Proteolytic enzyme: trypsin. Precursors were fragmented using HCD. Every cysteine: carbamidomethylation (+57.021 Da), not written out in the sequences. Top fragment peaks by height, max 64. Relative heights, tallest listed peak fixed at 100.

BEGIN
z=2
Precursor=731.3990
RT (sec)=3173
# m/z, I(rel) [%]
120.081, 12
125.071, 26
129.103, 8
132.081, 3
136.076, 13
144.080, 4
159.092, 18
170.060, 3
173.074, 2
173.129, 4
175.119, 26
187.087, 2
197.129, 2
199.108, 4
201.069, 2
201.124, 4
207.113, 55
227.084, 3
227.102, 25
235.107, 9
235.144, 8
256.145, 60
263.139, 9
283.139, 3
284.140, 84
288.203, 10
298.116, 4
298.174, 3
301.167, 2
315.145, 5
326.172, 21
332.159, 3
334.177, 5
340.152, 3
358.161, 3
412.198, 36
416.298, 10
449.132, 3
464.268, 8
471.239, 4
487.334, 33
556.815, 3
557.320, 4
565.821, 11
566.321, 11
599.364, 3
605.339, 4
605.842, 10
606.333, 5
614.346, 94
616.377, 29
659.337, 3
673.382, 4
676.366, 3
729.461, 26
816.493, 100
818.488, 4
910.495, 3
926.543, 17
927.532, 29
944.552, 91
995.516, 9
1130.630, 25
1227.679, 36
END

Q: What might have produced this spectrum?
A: {"SFPWQSLEAKLR": "99%"}

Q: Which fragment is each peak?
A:
- 175.119: y_1
- 288.203: y_2
- 416.298: y_3
- 487.334: y_4
- 616.377: y_5
- 729.461: y_6
- 816.493: y_7
- 944.552: y_8
- 1130.630: y_9
- 565.821: y_9++
- 1227.679: y_10
- 614.346: y_10++
- 235.107: b_2
- 332.159: b_3
- 926.543: y_8-H2O
- 927.532: y_8-NH3
- 464.268: y_8-NH3++
- 556.815: y_9-H2O++
- 605.339: y_10-H2O++
- 207.113: a_2
- 173.129: internal SL-CO
- 201.124: internal SL
- 256.145: internal PW-CO
- 284.140: internal PW
- 315.145: internal WQ
- 412.198: internal PWQ
- 120.081: Imm-F
- 159.092: Imm-W
- 557.320: y_9-H2O++ iso1
- 566.321: y_9++ iso1

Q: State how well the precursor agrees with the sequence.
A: The m/z calculates to 731.3961, so the error is +4.0 ppm.